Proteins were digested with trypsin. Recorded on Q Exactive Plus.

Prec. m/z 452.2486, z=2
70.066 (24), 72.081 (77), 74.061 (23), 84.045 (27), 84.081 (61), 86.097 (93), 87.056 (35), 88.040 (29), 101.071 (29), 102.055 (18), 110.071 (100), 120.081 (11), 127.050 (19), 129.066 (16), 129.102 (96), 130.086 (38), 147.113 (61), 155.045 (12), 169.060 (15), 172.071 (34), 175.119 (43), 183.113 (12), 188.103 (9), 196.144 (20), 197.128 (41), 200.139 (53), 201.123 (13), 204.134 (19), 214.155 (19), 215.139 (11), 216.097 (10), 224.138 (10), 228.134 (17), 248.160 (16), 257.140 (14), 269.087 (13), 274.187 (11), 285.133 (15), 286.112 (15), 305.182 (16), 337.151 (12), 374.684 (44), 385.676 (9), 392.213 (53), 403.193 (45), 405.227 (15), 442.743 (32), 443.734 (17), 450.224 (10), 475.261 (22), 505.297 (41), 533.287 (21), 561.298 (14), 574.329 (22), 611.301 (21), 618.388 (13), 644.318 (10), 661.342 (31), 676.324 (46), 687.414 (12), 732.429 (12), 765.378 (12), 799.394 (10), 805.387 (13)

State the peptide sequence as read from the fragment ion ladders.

Converting the precursor at m/z 452.2486 (2+) to neutral mass gives 902.483 Da.

The y ions, taken from the C-terminus, build up from water plus a proton (19.018):
y1 147.113: +128.095 = K
y2 204.134: +57.021 = G
y3 305.182: +101.048 = T
y4 392.213: +87.031 = S
y5 505.297: +113.084 = L/I
y7 732.429: +227.132 = a gap, perhaps A + R, or L/I + N, or Q + V
Remainder from the last y ion to MH+: 171.06 = a gap, perhaps G + N

b series (read from the N-terminus; start 1.007, a proton):
b2 172.071: +171.064 = a gap, perhaps G + N
b3 286.112: +114.041 = N

From b 286.112, y 505.297 and the neutral mass: 113.09 = L/I

Partial sequence: {171.064}NLLSTGK. L = Leu or Ile.

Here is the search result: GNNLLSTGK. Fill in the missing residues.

171.064 = GN (calculated 171.064)
Whole peptide: calculated 902.482 Da, measured 902.483.

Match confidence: 99%
Identified fragments:
  129.102 y1-H2O
  86.097 imm(L/I)
  84.081 imm(K-NH3)
  147.113 y1
  392.213 y4
  505.297 y5
  130.086 y1-NH3
  87.056 imm(N)
  172.071 b2
  74.061 imm(T)
  204.134 y2
  443.734 p-NH3++
  305.182 y3
  286.112 b3
  269.087 b3-NH3
  732.429 y7
  155.045 b2-NH3